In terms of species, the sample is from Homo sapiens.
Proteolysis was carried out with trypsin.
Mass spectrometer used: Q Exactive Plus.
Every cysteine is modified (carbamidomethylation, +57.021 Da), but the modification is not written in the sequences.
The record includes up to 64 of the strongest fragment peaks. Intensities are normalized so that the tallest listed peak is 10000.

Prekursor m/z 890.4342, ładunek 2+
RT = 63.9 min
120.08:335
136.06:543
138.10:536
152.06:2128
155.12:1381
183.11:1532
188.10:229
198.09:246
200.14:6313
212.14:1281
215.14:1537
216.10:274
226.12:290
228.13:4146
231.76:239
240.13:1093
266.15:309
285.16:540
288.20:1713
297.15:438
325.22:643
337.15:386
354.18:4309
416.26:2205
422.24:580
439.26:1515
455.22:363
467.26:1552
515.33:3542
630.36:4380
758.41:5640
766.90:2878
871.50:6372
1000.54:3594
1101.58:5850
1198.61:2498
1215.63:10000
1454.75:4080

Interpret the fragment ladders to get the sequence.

At charge 2+, a precursor m/z of 890.4342 gives a neutral mass of 1778.854 Da.

y series, C-terminal end first, starting from the mass of water plus a proton (19.018):
y2 288.20: +269.18 = a gap consistent with L/I + R
y3 416.26: +128.06 = Q
y4 515.33: +99.07 = V
y5 630.36: +115.03 = D
y6 758.41: +128.05 = Q
y7 871.50: +113.09 = L/I
y8 1000.54: +129.04 = E
y9 1101.58: +101.04 = T
y10 1215.63: +114.05 = N
Remaining mass between the last y ion and MH+: 564.23 = an unresolved gap

Reading from the N-terminal end, the b series starts at a proton (1.007):
b2 228.13: +227.12 = a gap consistent with A + R, or L/I + N, or Q + V
b3 285.16: +57.03 = G

Given the precursor mass, the b ion at 285.16 and the y ion at 1215.63 break bonds that are 280.08 apart: an unresolved gap

The steps fix {227.12}G{280.08}NTELQDVQ{269.18}, where a mass stands for residues that they leave open. L stands for leucine or isoleucine, which have the same mass.

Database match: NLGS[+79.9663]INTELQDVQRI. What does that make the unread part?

227.12 Da is NL, whose residues add up to 227.127.
280.08 Da is S[+79.9663]I, whose residues add up to 280.082.
269.18 Da is RI, whose residues add up to 269.185.
Whole peptide: calculated 1778.856 Da, measured 1778.854.

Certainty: 0.99
Fragment matches:
188.10 → internal-NT-CO
198.09 → internal-NT-H2O
200.14 → a2+
216.10 → internal-NT
228.13 → b2+
285.16 → b3+
288.20 → y2+
354.18 → b4-H3PO4+
416.26 → y3+
467.26 → b5-H3PO4+
515.33 → y4+
630.36 → y5+
758.41 → y6+
871.50 → y7+
1000.54 → y8+
1101.58 → y9+
1198.61 → y10-NH3+
1215.63 → y10+
1454.75 → y13-H3PO4+